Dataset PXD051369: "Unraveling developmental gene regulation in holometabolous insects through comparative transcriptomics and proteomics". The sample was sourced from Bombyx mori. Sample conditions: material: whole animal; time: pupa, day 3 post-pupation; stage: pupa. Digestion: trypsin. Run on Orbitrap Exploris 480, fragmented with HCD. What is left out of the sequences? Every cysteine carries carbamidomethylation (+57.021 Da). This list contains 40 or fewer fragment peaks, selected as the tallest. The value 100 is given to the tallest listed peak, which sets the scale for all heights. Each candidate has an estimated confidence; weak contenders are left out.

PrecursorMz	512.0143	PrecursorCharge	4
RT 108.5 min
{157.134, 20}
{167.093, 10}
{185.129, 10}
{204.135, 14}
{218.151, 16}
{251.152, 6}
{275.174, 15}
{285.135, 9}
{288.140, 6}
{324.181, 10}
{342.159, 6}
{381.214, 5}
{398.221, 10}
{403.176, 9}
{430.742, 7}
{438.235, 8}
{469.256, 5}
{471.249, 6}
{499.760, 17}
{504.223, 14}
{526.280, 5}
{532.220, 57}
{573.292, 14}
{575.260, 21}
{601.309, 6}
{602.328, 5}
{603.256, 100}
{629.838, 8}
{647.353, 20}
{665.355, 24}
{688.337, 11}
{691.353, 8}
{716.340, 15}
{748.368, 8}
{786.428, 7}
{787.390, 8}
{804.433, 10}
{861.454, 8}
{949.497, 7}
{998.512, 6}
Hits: none found